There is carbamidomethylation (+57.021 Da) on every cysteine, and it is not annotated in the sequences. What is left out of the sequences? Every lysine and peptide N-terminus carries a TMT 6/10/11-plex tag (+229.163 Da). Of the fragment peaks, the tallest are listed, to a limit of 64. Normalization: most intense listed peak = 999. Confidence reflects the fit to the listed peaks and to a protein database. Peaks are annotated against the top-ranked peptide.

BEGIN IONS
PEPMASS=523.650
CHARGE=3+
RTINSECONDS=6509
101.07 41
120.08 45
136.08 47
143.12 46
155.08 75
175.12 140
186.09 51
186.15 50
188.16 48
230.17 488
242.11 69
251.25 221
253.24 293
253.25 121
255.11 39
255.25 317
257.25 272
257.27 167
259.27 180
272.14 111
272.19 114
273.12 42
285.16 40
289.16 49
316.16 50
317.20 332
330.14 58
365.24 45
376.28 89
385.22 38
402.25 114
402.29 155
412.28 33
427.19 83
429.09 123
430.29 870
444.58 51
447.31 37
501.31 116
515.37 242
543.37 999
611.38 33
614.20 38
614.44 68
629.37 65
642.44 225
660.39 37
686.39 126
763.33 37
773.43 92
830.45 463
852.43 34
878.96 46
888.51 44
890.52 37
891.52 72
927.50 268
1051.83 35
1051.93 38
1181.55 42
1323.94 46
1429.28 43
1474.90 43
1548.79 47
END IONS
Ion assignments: 175.12 y1 +R | 289.16 y2 +N | 402.25 y3 +I | 501.31 y4 +V | 629.37 y5 +Q | 686.39 y6 +G | 773.43 y7 +S | 830.45 y8 +G | 927.50 y9 +P | 317.20 b1 +S | 430.29 b2 +L | 543.37 b3 +L | 642.44 b4 +V | 272.14 y2-NH3 | 385.22 y3-NH3 | 412.28 b2-H2O | 402.29 a2 | 515.37 a3 | 614.44 a4 | 155.08 int(PG) | 186.09 int(GQ) | 242.11 int(PGS) | 255.11 int(SGQ-H2O) | 273.12 int(SGQ) | 285.16 int(GQV) | 330.14 int(GSGQ) | 427.19 int(PGSGQ) | 101.07 Imm-Q | 230.17 intact tag
Rank 1: SLLVPGSGQVINR - secure, 99%
Mods: only the fixed ones
Molecular formula: C66[13C]4H122N19[15N]O20
Matched intensity: 65%
Cleavages seen: 12 of 12
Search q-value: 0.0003
From protein: ATP-binding cassette, sub-family D (ALD), member 3a (A0A3Q2CX80)
Location: 307-319
Precursor neutral mass: 1567.928 Da
Order taken from the database: none

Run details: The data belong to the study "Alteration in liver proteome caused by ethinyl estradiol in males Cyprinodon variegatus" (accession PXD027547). The sample under study is from Cyprinodon variegatus. Sample conditions: run type: fraction series; material: liver; sex: male; TMT mix: 5 ethinyl estradiol 100 ng/L pools and 5 solvent control (DMSO) pools; time: 7 days exposure. The protease here was trypsin. The instrument was LTQ Orbitrap Elite.